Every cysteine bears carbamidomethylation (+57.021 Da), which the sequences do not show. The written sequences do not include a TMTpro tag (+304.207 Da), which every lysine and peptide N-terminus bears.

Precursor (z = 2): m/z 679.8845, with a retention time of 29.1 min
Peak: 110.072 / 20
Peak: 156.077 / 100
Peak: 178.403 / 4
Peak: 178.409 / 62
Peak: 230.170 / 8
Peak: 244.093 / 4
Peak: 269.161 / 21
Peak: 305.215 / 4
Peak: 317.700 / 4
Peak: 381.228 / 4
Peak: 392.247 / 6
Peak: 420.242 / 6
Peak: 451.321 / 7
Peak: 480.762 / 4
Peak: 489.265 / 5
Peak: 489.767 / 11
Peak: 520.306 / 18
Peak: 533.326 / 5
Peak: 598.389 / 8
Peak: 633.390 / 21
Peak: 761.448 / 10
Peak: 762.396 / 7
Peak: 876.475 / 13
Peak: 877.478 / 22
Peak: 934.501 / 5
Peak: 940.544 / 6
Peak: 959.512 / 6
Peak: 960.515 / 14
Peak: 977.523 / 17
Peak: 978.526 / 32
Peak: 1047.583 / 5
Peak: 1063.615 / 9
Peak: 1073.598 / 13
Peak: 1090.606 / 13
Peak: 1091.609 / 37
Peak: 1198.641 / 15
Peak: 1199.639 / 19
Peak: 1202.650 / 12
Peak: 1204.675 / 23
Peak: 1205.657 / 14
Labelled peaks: 156.077 is y1 +H, 269.161 is y2 +I, 392.247 is b1 +S, 520.306 is b2 +Q, 633.390 is b3 +L, 761.448 is b4 +Q, 876.475 is b5 +D, 977.523 is b6 +T, 1090.606 is b7 +L, 959.512 is b6-H2O, 244.093 is QD internal, 110.072 is immonium H, 305.215 is whole tag
Proposed peptide: SQLQDTLIH
Assignment confidence: 0.99
Modified residues: only the fixed ones
Theoretical neutral mass: 1357.7526 Da
Share of listed intensity explained: 41%
Cleavages seen: 8 of 8
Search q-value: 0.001
From protein: mRNA-decapping enzyme 1A (DCP1A, Q9NPI6)
Protein's organism: Homo sapiens
Termini: one end was not made by the enzyme

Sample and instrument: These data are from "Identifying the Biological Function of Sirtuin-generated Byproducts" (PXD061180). Species of origin: Homo sapiens. Cleaved with trypsin. Fragmentation by HCD; spectra measured on Orbitrap Fusion Lumos.